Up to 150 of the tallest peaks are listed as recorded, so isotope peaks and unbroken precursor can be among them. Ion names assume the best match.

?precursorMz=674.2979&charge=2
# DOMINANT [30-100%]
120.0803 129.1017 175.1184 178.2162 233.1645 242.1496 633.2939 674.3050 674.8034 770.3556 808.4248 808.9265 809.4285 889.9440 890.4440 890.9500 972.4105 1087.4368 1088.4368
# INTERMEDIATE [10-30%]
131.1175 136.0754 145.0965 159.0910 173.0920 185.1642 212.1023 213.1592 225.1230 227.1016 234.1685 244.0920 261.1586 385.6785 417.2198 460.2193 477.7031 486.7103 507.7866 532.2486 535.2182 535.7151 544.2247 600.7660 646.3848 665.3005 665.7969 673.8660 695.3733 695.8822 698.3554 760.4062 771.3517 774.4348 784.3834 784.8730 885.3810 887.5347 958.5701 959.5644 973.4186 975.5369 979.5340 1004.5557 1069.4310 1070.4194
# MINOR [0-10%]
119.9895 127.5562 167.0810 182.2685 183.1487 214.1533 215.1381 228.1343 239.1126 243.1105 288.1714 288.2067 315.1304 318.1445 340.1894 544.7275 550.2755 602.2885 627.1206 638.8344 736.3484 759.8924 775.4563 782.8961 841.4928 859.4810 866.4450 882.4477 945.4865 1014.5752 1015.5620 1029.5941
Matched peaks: 175.1184 [y1]; 417.2198 [y3]; 532.2486 [y4]; 633.2939 [y5]; 770.3556 [y6]; 385.6785 [y6(2+)]; 885.3810 [y7]; 972.4105 [y8]; 486.7103 [y8(2+)]; 1087.4368 [y9]; 544.2247 [y9(2+)]; 600.7660 [y10(2+)]; 261.1586 [b2]; 477.7031 [y8-H2O(2+)]; 1069.4310 [y9-H2O]; 1070.4194 [y9-NH3]; 535.2182 [y9-H2O(2+)]; 233.1645 [a2]; 665.3005 [parent-H2O(2+)]; 239.1126 [internal-HT]; 243.1105 [internal-NQ]; 120.0803 [imm. F]; 234.1685 [a2 M+1]; 535.7151 [y9-H2O(2+) M+1]; 544.7275 [y9(2+) M+1]; 665.7969 [parent-H2O(2+) M+1]; 973.4186 [y8 M+1]; 1088.4368 [y9 M+1]
Best candidate: FIDSDHTDNQR (secure)
Modifications: none; Elemental formula: C55H82N18O22; Explained intensity: 36%; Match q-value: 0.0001; Organism: Homo sapiens; Cleavage: one end was not made by the enzyme; Stretches of unproven order: N9-Q10

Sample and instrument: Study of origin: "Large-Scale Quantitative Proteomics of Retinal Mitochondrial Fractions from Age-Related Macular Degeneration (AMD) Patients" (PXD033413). Sampled organism(s): Homo sapiens. Enzyme used for proteolysis: trypsin. The instrument in this experiment was Orbitrap Fusion Lumos.